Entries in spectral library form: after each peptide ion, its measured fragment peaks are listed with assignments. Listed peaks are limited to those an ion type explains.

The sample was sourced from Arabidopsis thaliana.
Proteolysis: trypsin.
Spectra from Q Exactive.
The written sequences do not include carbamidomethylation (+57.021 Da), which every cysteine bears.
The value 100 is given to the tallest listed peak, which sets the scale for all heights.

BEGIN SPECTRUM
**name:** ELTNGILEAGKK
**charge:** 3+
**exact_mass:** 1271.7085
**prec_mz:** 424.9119
  [129.103,73] [y1-H2O]
  [130.087,13] [y1-NH3]
  [147.114,26] [y1]
  [215.140,48] [a2]
  [225.124,14] [b2-H2O]
  [243.136,11] [b2]
  [257.163,13] [internal-AGK]
  [273.120,21] [internal-TNG]
  [285.158,14] [internal-NGI]
  [332.233,18] [y3]
  [403.268,53] [y4]
  [497.239,22] [b5-H2O]
  [514.303,20] [y5-H2O]
  [532.312,56] [y5]
  [645.396,100] [y6]
  [815.510,25] [y8]
END SPECTRUM
Probability: 99%

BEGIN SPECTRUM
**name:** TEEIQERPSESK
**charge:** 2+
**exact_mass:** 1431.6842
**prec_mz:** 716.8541
  [129.103,35] [y1-H2O]
  [130.087,17] [y1-NH3]
  [147.114,33] [y1]
  [203.104,76] [a2]
  [216.135,13] [y2-H2O]
  [231.099,100] [b2]
  [234.146,61] [y2]
  [242.151,13] [internal-IQ]
  [360.142,88] [b3]
  [537.288,24] [y9^2]
  [547.275,26] [y5]
  [592.800,12] [y10-H2O^2]
  [601.809,36] [y10^2]
  [666.327,11] [y11^2]
  [666.827,12] [y11^2+i]
  [703.378,27] [y6]
  [707.853,16] [precursor-H2O^2]
  [708.342,12] [precursor-NH3^2]
  [832.418,41] [y7]
  [886.437,23] [b7]
  [942.471,17] [y8-H2O]
  [943.460,18] [y8-NH3]
  [960.479,88] [y8]
  [1073.565,44] [y9]
  [1184.594,15] [y10-H2O]
  [1199.557,43] [b10]
  [1202.607,59] [y10]
  [1286.577,14] [b11]
END SPECTRUM
Probability: 99%

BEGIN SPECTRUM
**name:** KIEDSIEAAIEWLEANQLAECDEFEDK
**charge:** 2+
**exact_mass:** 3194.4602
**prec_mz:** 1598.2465
  [120.082,19] [imm F]
  [129.103,35] [y1-H2O]
  [262.142,20] [y2]
  [373.173,23] [y3-H2O]
  [486.258,50] [b4]
  [538.255,39] [y4]
  [658.377,23] [a6]
  [667.296,55] [y5]
  [686.373,39] [b6]
  [782.324,24] [y6]
  [815.423,40] [b7]
  [886.455,56] [b8]
  [942.353,65] [y7]
  [957.492,89] [b9]
  [1070.582,76] [b10]
  [1142.437,100] [y9]
  [1199.617,58] [b11]
  [1255.525,49] [y10]
  [1383.563,19] [y11]
  [1385.718,30] [b12]
  [1497.613,50] [y12]
  [1568.670,55] [y13]
  [1627.813,20] [b14]
  [1697.731,60] [y14]
  [1810.796,41] [y15]
  [1996.875,36] [y16]
  [2125.930,40] [y17]
END SPECTRUM
Probability: 99%

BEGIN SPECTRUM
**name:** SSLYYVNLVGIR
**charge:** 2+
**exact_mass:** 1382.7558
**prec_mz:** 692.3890
  [136.076,43] [imm Y]
  [143.118,8] [internal-GI-CO]
  [147.077,5] [a2]
  [157.062,5] [b2-H2O]
  [171.113,4] [internal-GI]
  [173.130,4] [internal-SL-CO]
  [175.072,11] [b2]
  [175.120,20] [y1]
  [201.124,4] [internal-SL]
  [249.161,13] [internal-LY-CO]
  [270.146,52] [b3-H2O]
  [277.157,8] [internal-LY]
  [288.157,18] [b3]
  [299.141,11] [internal-YY-CO]
  [327.137,6] [internal-YY]
  [327.205,4] [internal-VNL]
  [328.199,4] [y3-NH3]
  [345.227,18] [y3]
  [423.226,6] [a4]
  [433.209,4] [b4-H2O]
  [444.297,14] [y4]
  [451.220,5] [b4]
  [557.379,9] [y5]
  [654.395,3] [y6-NH3]
  [671.424,46] [y6]
  [770.493,65] [y7]
  [933.557,100] [y8]
  [1096.621,59] [y9]
END SPECTRUM
Probability: 99%